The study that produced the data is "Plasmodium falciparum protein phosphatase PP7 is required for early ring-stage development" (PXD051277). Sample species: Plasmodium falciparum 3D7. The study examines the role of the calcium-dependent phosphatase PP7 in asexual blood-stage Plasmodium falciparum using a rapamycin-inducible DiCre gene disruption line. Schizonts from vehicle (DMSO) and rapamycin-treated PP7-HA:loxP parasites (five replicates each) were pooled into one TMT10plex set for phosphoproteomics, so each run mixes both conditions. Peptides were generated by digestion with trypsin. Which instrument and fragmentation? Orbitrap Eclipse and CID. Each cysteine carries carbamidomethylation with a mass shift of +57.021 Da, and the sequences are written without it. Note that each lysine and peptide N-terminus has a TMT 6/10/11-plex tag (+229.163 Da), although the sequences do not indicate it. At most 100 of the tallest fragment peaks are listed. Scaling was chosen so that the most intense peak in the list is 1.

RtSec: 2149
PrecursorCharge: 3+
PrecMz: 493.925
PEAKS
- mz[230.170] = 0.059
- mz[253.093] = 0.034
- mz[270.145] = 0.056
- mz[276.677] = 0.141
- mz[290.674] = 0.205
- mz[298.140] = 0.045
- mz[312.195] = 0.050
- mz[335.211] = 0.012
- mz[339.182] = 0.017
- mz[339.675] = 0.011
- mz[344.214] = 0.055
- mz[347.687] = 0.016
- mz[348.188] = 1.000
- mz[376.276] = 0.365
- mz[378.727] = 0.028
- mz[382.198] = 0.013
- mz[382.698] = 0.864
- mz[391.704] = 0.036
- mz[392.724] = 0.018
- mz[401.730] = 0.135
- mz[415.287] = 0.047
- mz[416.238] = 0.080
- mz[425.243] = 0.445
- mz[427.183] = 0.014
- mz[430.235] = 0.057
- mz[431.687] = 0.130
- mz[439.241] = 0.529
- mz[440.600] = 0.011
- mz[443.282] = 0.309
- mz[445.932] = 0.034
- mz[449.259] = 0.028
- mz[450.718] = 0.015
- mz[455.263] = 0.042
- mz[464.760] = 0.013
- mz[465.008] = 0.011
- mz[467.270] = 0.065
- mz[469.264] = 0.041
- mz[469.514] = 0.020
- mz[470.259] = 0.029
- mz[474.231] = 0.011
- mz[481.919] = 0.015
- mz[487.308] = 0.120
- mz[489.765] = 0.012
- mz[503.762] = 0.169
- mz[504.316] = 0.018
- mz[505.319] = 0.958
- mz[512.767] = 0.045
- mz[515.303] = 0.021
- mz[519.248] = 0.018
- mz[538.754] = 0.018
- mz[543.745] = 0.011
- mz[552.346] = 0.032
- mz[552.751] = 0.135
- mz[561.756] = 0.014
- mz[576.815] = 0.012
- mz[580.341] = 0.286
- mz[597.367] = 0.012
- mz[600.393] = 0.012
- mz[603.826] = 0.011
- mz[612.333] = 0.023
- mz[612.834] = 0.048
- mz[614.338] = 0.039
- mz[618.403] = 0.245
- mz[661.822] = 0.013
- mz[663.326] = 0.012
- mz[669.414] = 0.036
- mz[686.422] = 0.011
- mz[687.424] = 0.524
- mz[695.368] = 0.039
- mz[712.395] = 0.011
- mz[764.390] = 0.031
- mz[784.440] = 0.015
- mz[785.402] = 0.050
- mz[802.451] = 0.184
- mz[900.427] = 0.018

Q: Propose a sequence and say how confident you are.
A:
* NVHDS[+79.9663]IEK - secure, 99%

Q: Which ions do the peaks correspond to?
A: y1 at 376.276, y2 at 505.319, y3 at 618.403, y4 at 785.402, y5 at 900.427, y5^2+ at 450.718, y6^2+ at 519.248, b1 at 344.214, b2 at 443.282, b3 at 580.341, b3^2+ at 290.674, b4 at 695.368, b4^2+ at 348.188, b5^2+ at 431.687, b7^2+ at 552.751, y2-H2O at 487.308, y3-H2O at 600.393, y4-H3PO4 at 687.424, y5-H3PO4 at 802.451, y5-H3PO4^2+ at 401.730, y6-H3PO4^2+ at 470.259, b4-H2O^2+ at 339.182, b4-NH3^2+ at 339.675, b5-H3PO4 at 764.390, b5-H3PO4^2+ at 382.698, b6-H3PO4^2+ at 439.241, b7-H3PO4^2+ at 503.762, b7-H2O^2+ at 543.745, a2 at 415.287, a3 at 552.346, internal-HD at 253.093, whole tag at 230.170